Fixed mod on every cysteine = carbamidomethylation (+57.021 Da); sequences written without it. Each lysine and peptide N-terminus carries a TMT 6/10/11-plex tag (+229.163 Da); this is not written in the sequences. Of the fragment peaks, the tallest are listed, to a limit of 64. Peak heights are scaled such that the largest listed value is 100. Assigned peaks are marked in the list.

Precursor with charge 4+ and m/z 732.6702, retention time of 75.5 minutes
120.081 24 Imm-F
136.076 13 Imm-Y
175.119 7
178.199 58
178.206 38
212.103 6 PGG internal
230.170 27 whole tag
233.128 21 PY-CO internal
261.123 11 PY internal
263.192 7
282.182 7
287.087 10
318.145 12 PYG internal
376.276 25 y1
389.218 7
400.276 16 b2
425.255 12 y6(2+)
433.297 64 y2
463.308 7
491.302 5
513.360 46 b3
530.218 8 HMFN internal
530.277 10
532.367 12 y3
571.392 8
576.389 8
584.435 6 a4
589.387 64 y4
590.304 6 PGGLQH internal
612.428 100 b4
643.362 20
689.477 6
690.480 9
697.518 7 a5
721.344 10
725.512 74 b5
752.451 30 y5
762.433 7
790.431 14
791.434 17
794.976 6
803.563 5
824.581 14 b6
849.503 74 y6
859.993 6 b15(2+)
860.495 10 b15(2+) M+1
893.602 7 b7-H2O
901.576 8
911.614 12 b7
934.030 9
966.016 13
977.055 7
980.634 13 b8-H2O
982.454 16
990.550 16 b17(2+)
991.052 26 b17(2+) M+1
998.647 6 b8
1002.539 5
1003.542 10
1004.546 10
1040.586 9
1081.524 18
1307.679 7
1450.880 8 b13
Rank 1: GLIVIVSSPGGLQHMFNVPYGVGK [confident]
Modified residues: only the fixed ones; Elemental formula: C130[13C]8H221N31[15N]2O34S; Monoisotopic mass: 2926.6509 Da; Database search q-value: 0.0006; Protein match: Dehydrogenase/reductase SDR family member 1 (Dhrs1, Q99L04); Residues whose order the peaks leave open: G1-L2, P9-Q13, H14-M15, F16-N17

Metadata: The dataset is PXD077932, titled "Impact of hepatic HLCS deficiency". Sample species: Mus musculus. Recorded for this sample: run type: fraction series; material: liver; genotype: Hlcs floxed; time: 24 h fasted; tmt mix: eGFP-injected control and iCre-injected Hlcs liver knockout; fraction: 23. Enzyme: trypsin. The measurements used Orbitrap Fusion Lumos as the mass spectrometer and HCD for fragmentation.